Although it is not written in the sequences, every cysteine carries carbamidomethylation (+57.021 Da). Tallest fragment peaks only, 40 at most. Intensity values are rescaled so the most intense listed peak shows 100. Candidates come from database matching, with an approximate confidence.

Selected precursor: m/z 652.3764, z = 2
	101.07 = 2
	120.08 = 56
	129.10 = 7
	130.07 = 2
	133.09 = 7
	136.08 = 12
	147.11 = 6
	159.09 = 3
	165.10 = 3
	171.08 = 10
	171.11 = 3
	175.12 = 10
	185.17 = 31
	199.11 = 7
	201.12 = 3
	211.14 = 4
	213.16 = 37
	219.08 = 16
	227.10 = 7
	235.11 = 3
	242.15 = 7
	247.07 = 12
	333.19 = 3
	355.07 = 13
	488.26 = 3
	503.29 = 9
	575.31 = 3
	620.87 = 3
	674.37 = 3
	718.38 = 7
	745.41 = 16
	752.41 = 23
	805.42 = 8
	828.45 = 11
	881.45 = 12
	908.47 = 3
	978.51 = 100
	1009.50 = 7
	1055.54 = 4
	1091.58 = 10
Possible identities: {"VILPEGIYMLR": 0.99}
Share of listed intensity explained: 53% | Backbone bonds with an ion: 5 of 10 | Organism: Trypanosoma brucei | Observed mass: 1302.738 Da | Order taken from the database: V1-I2, G6-L10
Fragment matches: 136.08 -> immonium Y; 171.11 -> internal-GI; 175.12 -> y1; 185.17 -> a2; 199.11 -> internal-PE-CO; 211.14 -> internal-LP; 213.16 -> b2; 227.10 -> internal-PE; 752.41 -> y6; 881.45 -> y7; 978.51 -> y8; 1091.58 -> y9

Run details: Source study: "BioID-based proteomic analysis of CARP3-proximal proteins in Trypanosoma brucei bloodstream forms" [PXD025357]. Taxon: Trypanosoma brucei. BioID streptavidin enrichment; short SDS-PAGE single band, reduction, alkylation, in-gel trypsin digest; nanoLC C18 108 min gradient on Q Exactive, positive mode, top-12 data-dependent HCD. Recorded for this sample: material: cells; time: bloodstream form. Cleaved with trypsin. Run on Q Exactive. Note that fragments of known charge are reported as if singly charged.